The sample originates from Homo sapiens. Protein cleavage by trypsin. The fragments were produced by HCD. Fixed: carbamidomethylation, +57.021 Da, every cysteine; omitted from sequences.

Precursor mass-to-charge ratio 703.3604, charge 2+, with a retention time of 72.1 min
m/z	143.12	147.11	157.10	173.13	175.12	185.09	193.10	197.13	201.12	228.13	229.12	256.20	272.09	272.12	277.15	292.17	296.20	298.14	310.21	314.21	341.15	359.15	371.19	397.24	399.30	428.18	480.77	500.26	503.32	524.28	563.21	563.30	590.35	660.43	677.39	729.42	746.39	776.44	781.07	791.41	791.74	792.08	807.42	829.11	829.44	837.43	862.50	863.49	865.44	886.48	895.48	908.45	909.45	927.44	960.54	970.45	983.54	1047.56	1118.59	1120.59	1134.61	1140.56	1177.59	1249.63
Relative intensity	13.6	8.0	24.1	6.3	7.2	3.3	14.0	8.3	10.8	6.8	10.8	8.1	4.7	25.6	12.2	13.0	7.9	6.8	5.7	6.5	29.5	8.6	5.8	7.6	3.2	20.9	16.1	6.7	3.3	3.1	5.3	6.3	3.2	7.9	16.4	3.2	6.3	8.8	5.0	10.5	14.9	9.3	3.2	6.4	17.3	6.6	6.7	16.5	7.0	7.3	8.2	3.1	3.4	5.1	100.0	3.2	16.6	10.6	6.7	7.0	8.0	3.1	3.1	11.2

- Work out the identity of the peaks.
  y1: 147.11
y5: 503.32
y6: 590.35
y7: 677.39
y8: 776.44
y9: 863.49
y10: 960.54
y10^2: 480.77
y11: 1047.56
y11^2: 524.28
y12: 1134.61
y13: 1249.63
b1: 157.10
b2: 272.12
b3: 359.15
y2-NH3: 201.12
b3-H2O: 341.15
b4-H2O: 428.18
internal-SP: 185.09
internal-SPSV: 371.19

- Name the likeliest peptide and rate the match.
  - (+43.01)-LDSSPSVSSTLAAK	very strong

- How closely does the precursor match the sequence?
  The expected m/z is 703.3621, making the error -2.4 ppm.

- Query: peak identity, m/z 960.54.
  The ion at m/z 960.54 is y10, corresponding to the last 10 residues (PSVSSTLAAK), charge 1+.

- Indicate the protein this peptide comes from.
  Treacle protein (TCOF1, Q13428), residues 1225 to 1238.

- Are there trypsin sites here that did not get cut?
  There are none.